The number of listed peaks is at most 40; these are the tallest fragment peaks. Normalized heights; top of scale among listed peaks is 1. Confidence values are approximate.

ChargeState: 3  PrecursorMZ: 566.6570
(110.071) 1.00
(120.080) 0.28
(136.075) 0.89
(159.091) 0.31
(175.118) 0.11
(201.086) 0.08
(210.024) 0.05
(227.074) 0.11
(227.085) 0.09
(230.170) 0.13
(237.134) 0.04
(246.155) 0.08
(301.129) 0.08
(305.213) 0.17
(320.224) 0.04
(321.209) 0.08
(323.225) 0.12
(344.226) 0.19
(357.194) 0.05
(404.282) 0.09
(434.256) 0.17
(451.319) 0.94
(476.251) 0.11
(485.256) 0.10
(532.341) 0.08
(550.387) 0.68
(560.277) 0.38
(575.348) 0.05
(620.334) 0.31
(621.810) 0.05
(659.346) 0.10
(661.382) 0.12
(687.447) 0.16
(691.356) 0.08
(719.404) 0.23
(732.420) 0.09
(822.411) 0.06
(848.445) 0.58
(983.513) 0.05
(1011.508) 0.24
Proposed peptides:
1. [+304.2071]-EWVEYHVK[+304.2071] (prob. 0.99)
Modified residues: a TMTpro tag on the N-terminus and a TMTpro tag on K8; Chemical formula: C68[13C]14H122N14[15N]4O20; Theoretical neutral mass: 1696.9434 Da; Intensity explained: 70%; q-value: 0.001; Neutral mass: 1696.949 Da; Order taken from the database: none
Explained peaks:
110.07 → H immonium
136.08 → Y immonium
159.09 → W immonium
237.13 → internal HV
301.13 → internal YH
305.21 → intact tag
344.23 → y3(2+)
434.26 → b1
451.32 → y1
550.39 → y2
620.33 → b2
687.45 → y3
719.40 → b3
848.45 → b4
983.51 → a5
1011.51 → b5

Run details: Proteins were subjected to digestion with trypsin. Measurements were performed with Orbitrap Exploris 480 as the instrument. Multiply charged fragments may be listed at their singly charged m/z, since the data were charge-deconvoluted.